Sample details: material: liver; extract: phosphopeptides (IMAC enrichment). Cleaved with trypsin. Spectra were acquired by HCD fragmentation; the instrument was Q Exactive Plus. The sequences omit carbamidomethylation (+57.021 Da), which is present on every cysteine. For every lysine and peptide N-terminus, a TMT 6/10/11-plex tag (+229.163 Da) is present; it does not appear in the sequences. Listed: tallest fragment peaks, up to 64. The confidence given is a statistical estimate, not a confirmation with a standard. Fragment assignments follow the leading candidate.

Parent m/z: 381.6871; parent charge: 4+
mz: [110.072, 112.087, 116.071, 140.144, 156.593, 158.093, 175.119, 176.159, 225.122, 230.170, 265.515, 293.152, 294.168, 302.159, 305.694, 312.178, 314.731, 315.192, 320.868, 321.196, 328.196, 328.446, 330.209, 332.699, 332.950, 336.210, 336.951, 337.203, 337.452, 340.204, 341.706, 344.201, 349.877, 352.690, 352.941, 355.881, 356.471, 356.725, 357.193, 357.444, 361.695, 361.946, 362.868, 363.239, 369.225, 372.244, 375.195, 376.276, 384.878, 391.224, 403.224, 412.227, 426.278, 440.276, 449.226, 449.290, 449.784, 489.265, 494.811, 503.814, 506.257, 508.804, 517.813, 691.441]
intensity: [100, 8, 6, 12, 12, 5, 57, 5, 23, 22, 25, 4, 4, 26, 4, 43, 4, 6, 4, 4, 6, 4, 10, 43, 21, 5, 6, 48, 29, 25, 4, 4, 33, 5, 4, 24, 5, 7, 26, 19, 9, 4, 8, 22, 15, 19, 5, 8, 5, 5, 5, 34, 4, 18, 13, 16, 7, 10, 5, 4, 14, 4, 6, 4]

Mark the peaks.
imm(H) (110.07) | imm(R-NH3) (112.09) | y2²⁺ (156.59) | y1-NH3 (158.09) | y1 (175.12) | y3²⁺ (225.12) | intact tag (230.17) | y2-H2O (294.17) | y5²⁺ (302.16) | y2 (312.18) | p-H3PO4⁴⁺ (357.19) | p-H3PO4⁴⁺ iso1 (357.44) | b3-H3PO4²⁺ (412.23) | b5-H3PO4²⁺ (489.27) | y4 (506.26)

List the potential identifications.
#1 S[+79.9663]KS[+79.9663]PGHHR: 99%

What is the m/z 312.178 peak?
The signal at m/z 312.178 is annotated y2: the last 2 residues (HR), charge 1+.

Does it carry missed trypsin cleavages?
1, namely after K2.